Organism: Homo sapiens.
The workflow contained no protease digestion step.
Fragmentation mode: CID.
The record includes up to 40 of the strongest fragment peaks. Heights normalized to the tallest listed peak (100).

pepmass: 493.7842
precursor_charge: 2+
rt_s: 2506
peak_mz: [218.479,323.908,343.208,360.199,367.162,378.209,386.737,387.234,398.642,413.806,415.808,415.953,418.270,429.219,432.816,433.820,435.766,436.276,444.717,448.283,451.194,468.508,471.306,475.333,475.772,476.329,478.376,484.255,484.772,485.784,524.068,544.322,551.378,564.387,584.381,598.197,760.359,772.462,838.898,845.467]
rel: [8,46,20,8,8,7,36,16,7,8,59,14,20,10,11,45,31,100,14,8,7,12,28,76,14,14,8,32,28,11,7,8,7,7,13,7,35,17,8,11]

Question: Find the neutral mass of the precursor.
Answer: A neutral mass of 985.554 Da follows from (m/z − 1.00728) × 2.

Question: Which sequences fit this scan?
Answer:
#1 DVSTIKAPR (confidence 99%)

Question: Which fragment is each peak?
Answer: 343.208 is y3, 386.737 is y7^2+, 436.276 is y8^2+, 471.306 is y4, 484.772 is p-H2O^2+, 584.381 is y5, 772.462 is y7

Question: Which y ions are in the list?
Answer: y3, y4, y5, y7 and y8.

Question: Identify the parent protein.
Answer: Cyclin-dependent kinase 13 (CDK13, Q14004), residues 1036 to 1044.

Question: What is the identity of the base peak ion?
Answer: What appears at m/z 436.276 is y8^2+, namely the last 8 residues (VSTIKAPR), charge 2+.

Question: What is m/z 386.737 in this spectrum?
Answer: The ion y7^2+ accounts for m/z 386.737: the last 7 residues (STIKAPR), charge 2+.